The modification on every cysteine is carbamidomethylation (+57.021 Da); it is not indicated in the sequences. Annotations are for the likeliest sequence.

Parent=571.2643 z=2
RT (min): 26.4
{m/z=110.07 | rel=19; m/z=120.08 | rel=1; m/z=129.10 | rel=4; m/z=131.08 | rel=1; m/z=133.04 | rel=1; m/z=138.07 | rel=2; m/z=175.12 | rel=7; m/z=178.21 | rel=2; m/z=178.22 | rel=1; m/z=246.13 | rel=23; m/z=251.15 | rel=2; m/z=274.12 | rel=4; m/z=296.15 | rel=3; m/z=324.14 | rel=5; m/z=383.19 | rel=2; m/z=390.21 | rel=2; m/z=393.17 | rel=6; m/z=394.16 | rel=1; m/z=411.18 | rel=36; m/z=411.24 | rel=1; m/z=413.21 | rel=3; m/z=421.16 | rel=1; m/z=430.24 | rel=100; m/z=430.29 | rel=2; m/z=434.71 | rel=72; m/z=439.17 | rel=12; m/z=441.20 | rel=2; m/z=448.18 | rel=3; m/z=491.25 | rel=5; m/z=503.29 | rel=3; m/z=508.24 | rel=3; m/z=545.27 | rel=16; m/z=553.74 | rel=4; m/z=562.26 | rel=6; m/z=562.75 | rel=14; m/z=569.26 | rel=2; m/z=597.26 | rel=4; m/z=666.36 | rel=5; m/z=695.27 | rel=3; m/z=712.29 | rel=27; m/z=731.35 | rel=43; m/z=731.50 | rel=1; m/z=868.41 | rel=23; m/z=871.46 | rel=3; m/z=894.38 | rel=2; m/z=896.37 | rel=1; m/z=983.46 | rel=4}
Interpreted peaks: y1+ +R (175.12), y4+ +PSA (430.24), y5+ +D (545.27), y6+ +W (731.35), y7+ +H (868.41), y7++ (434.71), y8++ +L (491.25), b2+ +CL (274.12), b3+ +H (411.18), b4+ +W (597.26), b5+ +D (712.29), b7+ +PS (896.37), y4-NH3+ (413.21), b3-H2O+ (393.17), a1+ (133.04), a2+ (246.13), a3+ (383.19), a4+ (569.26), parent-H2O++ (562.26), parent-NH3++ (562.75), int LH (251.15), int HW-CO (296.15), int HW (324.14), int HWD (439.17), immonium H (110.07)
Possible sequences:
1. CLHWDPSAR (99%)
Elemental formula: C49H72N16O14S; Calculated monoisotopic mass: 1140.5135 Da; Intensity explained: 89%; Backbone bonds with an ion: 7 of 8; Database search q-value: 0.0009; Observed mass: 1140.514 Da; Order not fixed by the main ion series: P6-S7

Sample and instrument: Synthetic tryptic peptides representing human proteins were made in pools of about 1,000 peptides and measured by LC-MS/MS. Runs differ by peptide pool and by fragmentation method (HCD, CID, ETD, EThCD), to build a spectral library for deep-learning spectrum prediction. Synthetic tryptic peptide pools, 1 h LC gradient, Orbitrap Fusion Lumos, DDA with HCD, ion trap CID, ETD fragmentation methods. Recorded for this sample: run type: standard; material: synthetic tryptic peptide pool. Fragmentation mode: HCD. These are synthetic peptides, not a digest.